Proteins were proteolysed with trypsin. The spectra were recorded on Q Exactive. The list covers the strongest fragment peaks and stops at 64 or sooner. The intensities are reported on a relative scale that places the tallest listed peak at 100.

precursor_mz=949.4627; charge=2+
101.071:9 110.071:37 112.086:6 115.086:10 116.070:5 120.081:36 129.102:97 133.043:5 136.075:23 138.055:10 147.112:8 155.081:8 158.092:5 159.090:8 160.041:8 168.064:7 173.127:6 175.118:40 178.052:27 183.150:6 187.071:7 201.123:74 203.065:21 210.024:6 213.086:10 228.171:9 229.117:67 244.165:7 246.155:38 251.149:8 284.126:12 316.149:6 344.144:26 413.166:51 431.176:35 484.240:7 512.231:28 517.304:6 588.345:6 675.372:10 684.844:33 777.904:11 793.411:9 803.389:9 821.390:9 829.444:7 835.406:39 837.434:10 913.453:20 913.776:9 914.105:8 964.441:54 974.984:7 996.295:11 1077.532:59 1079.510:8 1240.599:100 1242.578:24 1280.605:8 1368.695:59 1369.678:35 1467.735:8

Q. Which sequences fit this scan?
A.
1. DIDSVKYLEC(cam)SALTQR [0.90]

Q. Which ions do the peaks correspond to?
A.
- y1, 175.118
- y4, 517.304
- y5, 588.345
- y6, 675.372
- y7, 835.406
- y8, 964.441
- y9, 1077.532
- y10, 1240.599
- y11, 1368.695
- y11++, 684.844
- y12, 1467.735
- y13++, 777.904
- b2, 229.117
- b3, 344.144
- b4, 431.176
- b7, 821.390
- y1-NH3, 158.092
- b4-H2O, 413.166
- b5-H2O, 512.231
- b7-H2O, 803.389
- a2, 201.123
- a3, 316.149
- a7, 793.411
- int DS, 203.065
- int VK, 228.171
- immonium Q, 101.071
- immonium R-NH3, 112.086
- immonium C(cam), 133.043
- immonium Y, 136.075

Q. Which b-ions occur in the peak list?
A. b2, b3, b4 and b7.

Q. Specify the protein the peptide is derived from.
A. Ras-related C3 botulinum toxin substrate 2 (Rac2, Q05144), residues 148 to 163.

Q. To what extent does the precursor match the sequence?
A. The theoretical value, m/z 949.4698, yields a relative error of -7.5 ppm.

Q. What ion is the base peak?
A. m/z 1240.599 = y10; the last 10 residues (YLECSALTQR), charge 1+.